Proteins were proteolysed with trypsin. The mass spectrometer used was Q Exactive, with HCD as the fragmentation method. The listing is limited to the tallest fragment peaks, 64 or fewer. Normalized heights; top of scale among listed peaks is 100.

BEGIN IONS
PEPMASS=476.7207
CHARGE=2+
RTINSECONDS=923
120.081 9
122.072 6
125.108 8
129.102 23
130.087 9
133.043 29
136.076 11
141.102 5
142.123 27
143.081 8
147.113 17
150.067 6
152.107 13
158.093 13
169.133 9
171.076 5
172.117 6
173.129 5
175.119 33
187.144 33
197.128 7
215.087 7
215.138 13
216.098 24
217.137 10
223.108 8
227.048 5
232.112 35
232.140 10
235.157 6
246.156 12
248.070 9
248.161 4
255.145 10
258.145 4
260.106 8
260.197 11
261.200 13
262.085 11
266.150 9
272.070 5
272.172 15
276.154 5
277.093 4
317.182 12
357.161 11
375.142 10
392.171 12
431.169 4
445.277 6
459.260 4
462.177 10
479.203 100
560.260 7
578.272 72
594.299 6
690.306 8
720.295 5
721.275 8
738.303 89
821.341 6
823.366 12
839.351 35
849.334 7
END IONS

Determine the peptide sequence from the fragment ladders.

At charge 2+, a precursor m/z of 476.7207 gives a neutral mass of 951.427 Da.

y series read C-terminus first; origin at water plus a proton (19.018):
y1 175.119: +156.101 = R
y2 232.140: +57.021 = G
y3 392.171: +160.031 = C(+57.02)
y4 479.203: +87.032 = S
y5 578.272: +99.069 = V
y6 738.303: +160.031 = C(+57.02)
y7 839.351: +101.048 = T
Interval from the last y ion to the full peptide (MH+): 113.08 = L/I

LTC[+57.0215]VSC[+57.0215]GR is the matched peptide, and its calculated mass is 951.427 Da. The mass differences alone cannot distinguish L from I.

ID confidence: 99%
Marked peaks:
y4 479.203
y6 738.303
y5 578.272
y7 839.351
internal-C[+57.0215]V-CO 232.112
a2 187.144
y1 175.119
imm. C(cam) 133.043
y1-NH3 158.093
b2 215.138
y3 392.171
internal-TC[+57.0215] 262.085
b3-H2O 357.161
y2 232.140
y4-NH3 462.177
y3-NH3 375.142
internal-SC[+57.0215] 248.070
internal-C[+57.0215]V 260.106
y6-NH3 721.275
y5-H2O 560.260
b2-H2O 197.128
y7-H2O 821.341
y6-H2O 720.295